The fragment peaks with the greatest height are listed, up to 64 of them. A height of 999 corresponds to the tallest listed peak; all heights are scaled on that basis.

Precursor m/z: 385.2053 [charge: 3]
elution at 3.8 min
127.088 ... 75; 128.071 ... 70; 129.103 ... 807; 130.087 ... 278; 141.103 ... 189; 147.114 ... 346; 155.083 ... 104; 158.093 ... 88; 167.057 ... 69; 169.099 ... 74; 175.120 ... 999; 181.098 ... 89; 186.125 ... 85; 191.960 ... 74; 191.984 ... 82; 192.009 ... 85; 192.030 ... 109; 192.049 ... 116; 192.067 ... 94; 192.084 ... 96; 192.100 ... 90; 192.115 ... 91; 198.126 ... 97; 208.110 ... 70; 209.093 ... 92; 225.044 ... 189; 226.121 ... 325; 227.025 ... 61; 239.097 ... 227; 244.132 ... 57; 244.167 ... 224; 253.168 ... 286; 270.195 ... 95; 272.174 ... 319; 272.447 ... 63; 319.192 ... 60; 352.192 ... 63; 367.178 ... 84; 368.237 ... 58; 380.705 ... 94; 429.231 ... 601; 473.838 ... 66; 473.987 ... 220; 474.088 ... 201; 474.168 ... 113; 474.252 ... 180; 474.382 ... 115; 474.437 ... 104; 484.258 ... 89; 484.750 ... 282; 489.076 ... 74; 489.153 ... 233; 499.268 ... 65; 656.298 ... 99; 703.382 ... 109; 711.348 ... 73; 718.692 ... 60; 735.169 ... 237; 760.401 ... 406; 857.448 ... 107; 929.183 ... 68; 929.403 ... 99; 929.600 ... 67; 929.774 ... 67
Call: APQPGPSRSEK
Estimated probability: 0.99
Chemical formula: C48H80N16O17
Monoisotopic mass: 1152.5887 Da
Precursor error: +4.6 ppm
Bonds covered: 5 of 10
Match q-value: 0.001
Taxon: Homo sapiens
Measured neutral mass: 1152.594 Da
Ions assigned: y(1)-H2O 129.103, y(1)-NH3 130.087, a(2) 141.103, y(1) 147.114, b(2) 169.099, y(6) 2+ 352.192, y(7) 2+ 380.705, y(8) 2+ 429.231, y(9)-H2O 2+ 484.258, y(9)-NH3 2+ 484.750, y(6) 703.382, y(7) 760.401, y(8) 857.448

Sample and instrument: Species: Homo sapiens. Experimental condition: strain: HEK293T; material: cells; treatment: mitomycin C; dose: 100 ng/ml; time: 24 h; extract: tandem affinity purification (streptavidin and S-protein beads). The protease here was trypsin. Fragment spectra were generated by HCD and measured on Q Exactive.